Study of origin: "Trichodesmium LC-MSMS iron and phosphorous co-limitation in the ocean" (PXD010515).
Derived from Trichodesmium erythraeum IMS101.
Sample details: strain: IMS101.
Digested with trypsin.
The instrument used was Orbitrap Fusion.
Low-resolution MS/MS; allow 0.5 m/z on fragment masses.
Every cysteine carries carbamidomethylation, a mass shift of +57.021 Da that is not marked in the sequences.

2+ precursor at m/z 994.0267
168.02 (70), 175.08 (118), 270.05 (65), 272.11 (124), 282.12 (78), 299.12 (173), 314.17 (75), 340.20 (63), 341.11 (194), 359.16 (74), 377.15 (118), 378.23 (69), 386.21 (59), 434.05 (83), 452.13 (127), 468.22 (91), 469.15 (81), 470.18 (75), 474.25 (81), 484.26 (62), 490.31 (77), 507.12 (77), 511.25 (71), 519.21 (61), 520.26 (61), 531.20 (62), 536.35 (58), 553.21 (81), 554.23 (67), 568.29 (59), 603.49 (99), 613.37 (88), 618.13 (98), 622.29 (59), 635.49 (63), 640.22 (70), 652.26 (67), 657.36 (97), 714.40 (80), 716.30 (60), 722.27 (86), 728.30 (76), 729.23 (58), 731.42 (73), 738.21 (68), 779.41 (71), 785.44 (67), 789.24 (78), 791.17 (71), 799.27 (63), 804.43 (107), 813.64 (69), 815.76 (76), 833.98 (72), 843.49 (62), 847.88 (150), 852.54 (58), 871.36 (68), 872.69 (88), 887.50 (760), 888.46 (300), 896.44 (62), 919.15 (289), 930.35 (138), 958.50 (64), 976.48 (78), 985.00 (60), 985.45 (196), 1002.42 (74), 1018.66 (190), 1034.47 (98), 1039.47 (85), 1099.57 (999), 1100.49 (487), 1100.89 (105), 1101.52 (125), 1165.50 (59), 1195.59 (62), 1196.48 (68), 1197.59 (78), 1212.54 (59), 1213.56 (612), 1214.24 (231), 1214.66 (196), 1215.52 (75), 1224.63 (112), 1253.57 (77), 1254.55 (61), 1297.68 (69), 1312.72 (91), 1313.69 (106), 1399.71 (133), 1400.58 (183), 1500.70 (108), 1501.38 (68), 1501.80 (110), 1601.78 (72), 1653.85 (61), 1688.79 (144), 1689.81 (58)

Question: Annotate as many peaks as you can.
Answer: 168.02 b2-18, 175.08 y1, 282.12 b3-17, 299.12 b3, 359.16 y3-18, 377.15 y3, 386.21 b4, 490.31 y4, 603.49 y5, 657.36 b7-18 or y12(2+), 714.40 y6-17, 731.42 y6, 871.36 b9-17, 887.50 y8, 985.00 parent-18(2+), 1002.42 y9, 1099.57 y10, 1195.59 y11-18, 1213.56 y11, 1312.72 y12, 1399.71 y13, 1500.70 y14, 1601.78 y15, 1688.79 y16, 1689.81 y16 isotope

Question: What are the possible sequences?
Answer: {"QGLSTTSVNPDGVQLLTTR": 0.99}

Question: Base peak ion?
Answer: Peak m/z 1099.57 -> y10: the last 10 residues (PDGVQLLTTR), charge 1+.

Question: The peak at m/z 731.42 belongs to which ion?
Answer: The peak at m/z 731.42 is the ion y6, which here means the last 6 residues (QLLTTR), charge 1+.

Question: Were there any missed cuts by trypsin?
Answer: None.